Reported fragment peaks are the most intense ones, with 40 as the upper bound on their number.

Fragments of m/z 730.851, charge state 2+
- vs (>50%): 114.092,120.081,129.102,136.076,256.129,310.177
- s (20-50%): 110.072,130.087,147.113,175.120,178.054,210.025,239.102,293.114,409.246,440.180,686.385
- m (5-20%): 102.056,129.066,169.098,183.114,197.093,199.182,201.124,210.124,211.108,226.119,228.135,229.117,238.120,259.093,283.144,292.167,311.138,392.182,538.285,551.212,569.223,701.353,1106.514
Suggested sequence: (+42.01)-VNVEEFYEVYK
How sure: 99%
PTMs: acetylation on the N-terminus
Calculated mass: 1459.6871 Da
Intensity explained: 75%
Species: Homo sapiens
Measured neutral mass: 1459.687 Da
Identified fragments: 256.13 = b2, 136.08 = immonium Y, 120.08 = immonium F, 114.09 = a1, 310.18 = y2, 129.10 = y1-H2O, 147.11 = y1, 293.11 = internal-YE, 440.18 = internal-EFY, 239.10 = b2-NH3, 130.09 = y1-NH3, 409.25 = y3, 292.17 = y2-H2O, 201.12 = internal-VE-CO, 211.11 = internal-VE-H2O, 102.06 = immonium E, 238.12 = b2-H2O, 229.12 = internal-VE, 228.14 = a2, 569.22 = internal-EEFY, 701.35 = y5, 311.14 = internal-FY, 1106.51 = y8, 283.14 = internal-FY-CO, 392.18 = internal-YEV, 538.29 = y4, 259.09 = internal-EE

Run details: Organism of origin: Homo sapiens. Conditions of this sample: material: ejaculated spermatozoa. Proteins were digested with trypsin. Fragmentation mode: HCD.